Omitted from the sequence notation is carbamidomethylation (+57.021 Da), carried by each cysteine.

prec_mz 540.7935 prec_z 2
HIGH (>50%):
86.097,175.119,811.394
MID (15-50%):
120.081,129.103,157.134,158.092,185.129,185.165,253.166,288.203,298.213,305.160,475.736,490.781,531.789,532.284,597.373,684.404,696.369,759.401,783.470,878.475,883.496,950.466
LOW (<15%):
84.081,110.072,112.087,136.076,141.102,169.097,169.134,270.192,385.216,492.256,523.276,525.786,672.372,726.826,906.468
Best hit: LRDSSLSFR
Chance of being right: 99%
Formula: C46H77N15O15
Calculated monoisotopic mass: 1079.5724 Da
Share of listed intensity explained: 58%
Bond coverage: 5 of 8
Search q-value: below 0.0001
Protein's organism: Frankia alni
Stretches of unproven order: L1-R2, S4-L6
Peak annotations: 175.119: y(1) | 696.369: y(6) | 811.394: y(7) | 270.192: b(2) | 385.216: b(3) | 672.372: b(6) | 759.401: b(7) | 906.468: b(8) | 158.092: y(1)-NH3 | 305.160: y(2)-NH3 | 950.466: y(8)-NH3 | 475.736: y(8)-NH3++ | 253.166: b(2)-NH3 | 878.475: a(8) | 531.789: p-H2O++ | 532.284: p-NH3++ | 86.097: Imm-L/I | 112.087: Imm-R-NH3 | 120.081: Imm-F

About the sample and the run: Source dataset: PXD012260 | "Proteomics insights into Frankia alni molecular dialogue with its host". The sample comes from Frankia alni ACN14a. The protein sample was treated with trypsin for digestion. Recorded on Q Exactive.